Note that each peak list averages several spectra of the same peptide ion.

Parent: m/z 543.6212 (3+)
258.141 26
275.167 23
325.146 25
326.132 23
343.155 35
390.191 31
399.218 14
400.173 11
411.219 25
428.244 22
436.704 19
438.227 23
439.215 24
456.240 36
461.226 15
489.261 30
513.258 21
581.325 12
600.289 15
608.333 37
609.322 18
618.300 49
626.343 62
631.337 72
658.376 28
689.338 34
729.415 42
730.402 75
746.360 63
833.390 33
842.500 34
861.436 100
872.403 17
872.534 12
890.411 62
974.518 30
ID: QVDIIGLGSGAEVDQK
Chance of being right: 0.99
Modifications: none
Calculated mass: 1627.8417 Da
Order not shown by the fragments: Q1-D3, I5-G6, Q15-K16
Ions assigned:
* 258.141 = y2-17
* 275.167 = y2
* 325.146 = b3-18
* 326.132 = b3-17
* 343.155 = b3
* 390.191 = y3
* 399.218 = int DIIG
* 428.244 = a4
* 436.704 = y9-18^2
* 438.227 = b4-18
* 439.215 = b4-17
* 456.240 = b4
* 489.261 = y4
* 600.289 = y5-18
* 608.333 = b6-18
* 609.322 = b6-17
* 618.300 = y5
* 626.343 = b6
* 689.338 = y6
* 746.360 = y7
* 833.390 = y8
* 872.403 = y9-18
* 890.411 = y9

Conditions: The sample derives from Zea mays. Which fragmentation method? CID.